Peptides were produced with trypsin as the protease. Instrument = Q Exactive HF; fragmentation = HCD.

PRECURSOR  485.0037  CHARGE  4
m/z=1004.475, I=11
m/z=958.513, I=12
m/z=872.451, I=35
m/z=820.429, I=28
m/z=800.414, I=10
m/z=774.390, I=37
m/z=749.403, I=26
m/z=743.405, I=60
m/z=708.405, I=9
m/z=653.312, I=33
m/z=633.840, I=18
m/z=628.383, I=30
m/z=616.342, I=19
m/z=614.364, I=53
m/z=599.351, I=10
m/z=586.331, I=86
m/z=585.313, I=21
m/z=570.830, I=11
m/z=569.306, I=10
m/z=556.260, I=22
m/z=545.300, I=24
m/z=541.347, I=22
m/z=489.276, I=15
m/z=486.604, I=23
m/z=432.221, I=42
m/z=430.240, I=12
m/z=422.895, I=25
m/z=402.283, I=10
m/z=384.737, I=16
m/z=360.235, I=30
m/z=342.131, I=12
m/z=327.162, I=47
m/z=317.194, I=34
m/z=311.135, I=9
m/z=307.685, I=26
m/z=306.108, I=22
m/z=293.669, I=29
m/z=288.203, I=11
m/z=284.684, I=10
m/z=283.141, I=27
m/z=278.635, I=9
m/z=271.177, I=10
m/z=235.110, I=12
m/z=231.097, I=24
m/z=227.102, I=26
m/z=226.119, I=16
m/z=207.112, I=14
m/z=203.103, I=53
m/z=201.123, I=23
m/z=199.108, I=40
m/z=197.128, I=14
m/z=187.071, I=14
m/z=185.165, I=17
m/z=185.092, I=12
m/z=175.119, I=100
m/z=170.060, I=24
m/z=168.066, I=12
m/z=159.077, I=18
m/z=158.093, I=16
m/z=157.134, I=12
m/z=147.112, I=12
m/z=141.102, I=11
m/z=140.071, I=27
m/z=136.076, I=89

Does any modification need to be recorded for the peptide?
No reportable modification.

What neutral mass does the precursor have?
From (m/z − 1.00728) × 4 we get 1935.986 Da.

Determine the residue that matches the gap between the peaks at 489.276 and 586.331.
Delta = 97.055; match: proline (P) (residue mass 97.053).

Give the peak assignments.
175.119 -> y1 +R, 360.235 -> y3 +GK, 489.276 -> y4 +E, 586.331 -> y5 +P, 293.669 -> y5++, 749.403 -> y6 +Y, 820.429 -> y7 +A, 231.097 -> b2 +TE, 1004.475 -> b8, 158.093 -> y1-NH3, 569.306 -> y5-NH3, 203.103 -> a2, 136.076 -> Imm-Y

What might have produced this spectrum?
TEFLRENNIAYPEGKR, probability 0.99

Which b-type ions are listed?
b2 and b8.

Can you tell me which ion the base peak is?
The signal at m/z 175.119 is annotated y1: the last residue (R), charge 1+.

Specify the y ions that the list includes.
y1, y3, y4, y5, y6 and y7.

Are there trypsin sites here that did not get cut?
It contains 2, located after R5 and K15.